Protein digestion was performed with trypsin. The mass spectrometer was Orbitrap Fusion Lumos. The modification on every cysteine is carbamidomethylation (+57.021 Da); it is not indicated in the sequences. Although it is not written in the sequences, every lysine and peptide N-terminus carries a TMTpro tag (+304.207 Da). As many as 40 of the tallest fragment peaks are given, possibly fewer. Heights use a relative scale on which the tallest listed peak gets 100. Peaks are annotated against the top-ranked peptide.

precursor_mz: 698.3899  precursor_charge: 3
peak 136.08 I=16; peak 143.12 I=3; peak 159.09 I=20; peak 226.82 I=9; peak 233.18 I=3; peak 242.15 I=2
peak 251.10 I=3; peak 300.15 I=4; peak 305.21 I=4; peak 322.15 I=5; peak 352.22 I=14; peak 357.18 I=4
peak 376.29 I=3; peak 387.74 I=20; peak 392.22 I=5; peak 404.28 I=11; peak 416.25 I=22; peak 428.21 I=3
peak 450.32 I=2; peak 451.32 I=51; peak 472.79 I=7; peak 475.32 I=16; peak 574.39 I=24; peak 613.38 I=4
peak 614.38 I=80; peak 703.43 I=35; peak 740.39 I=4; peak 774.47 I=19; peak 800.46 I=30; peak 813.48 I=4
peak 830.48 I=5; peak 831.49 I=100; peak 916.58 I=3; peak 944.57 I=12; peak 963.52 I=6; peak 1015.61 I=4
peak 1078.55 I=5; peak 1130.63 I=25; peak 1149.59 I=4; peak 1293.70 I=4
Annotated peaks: 831.49 (b6); 614.38 (y2); 451.32 (y1); 703.43 (b4); 800.46 (y3); 1130.63 (b9); 574.39 (b3); 159.09 (immonium W); 774.47 (b5); 475.32 (b2); 136.08 (immonium Y); 944.57 (b7); 404.28 (b1); 963.52 (y4); 1078.55 (y5); 392.22 (y3-NH3^2); 305.21 (whole tag); 813.48 (b6-H2O); 300.15 (int(AVE)); 357.18 (int(VEAG)); 1293.70 (b10); 1149.59 (y6); 1015.61 (b8); 916.58 (a7); 376.29 (a1); 242.15 (int(AGI))
Sequences that fit:
#1 VAVEAGIADYWYK, near certain
PTMs: only the fixed ones; Molecular formula: C87[13C]14H151N17[15N]4O26; Monoisotopic mass: 2092.1490 Da; Bonds covered: 12 of 12; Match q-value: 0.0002; Order not fixed by the main ion series: none